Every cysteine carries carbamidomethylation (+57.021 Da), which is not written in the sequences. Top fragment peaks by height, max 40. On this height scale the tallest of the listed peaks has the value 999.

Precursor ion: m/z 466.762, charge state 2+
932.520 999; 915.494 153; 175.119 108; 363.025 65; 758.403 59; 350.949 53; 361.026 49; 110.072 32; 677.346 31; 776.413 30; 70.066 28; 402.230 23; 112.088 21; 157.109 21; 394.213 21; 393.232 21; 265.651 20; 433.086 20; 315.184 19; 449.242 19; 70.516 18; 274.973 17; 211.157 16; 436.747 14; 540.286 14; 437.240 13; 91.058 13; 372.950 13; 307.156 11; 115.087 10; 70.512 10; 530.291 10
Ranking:
1) RVHHVER [99%]
Mods: none
Formula: C39H65N17O10
Theoretical neutral mass: 931.5100 Da
Cleavages seen: 6 of 6
Protein: 3D-(3,5/4)-trihydroxycyclohexane-1,2-dione acylhydrolase (Decyclizing) (iolD, A0A7H8UE90)
Residues: 205-211
Organism: Enterobacter cloacae
Measured neutral mass: 931.509 Da
Order not fixed by the main ion series: none
Peaks accounted for: H immonium (110.072), R-NH3 immonium (112.088), y1-H2O (157.109), y1 (175.119), b4 2+ (265.651), b5 2+ (315.184), b3 (393.232), b4 (530.291), y4 (540.286), y5 (677.346), b6 (758.403), y6 (776.413), precursor (932.520)

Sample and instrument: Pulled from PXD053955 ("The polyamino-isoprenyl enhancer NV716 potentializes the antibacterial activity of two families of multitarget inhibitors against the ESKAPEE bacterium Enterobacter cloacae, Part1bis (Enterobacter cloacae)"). The specimen is from Enterobacter cloacae. The sample: strain: ATCC 23355; material: cell lysate; extract: streptavidin enrichment of click-labelled proteins. The protease used was trypsin. Instrument of acquisition: Q Exactive Plus. Multiply charged fragments may be listed at their singly charged m/z, since the data were charge-deconvoluted.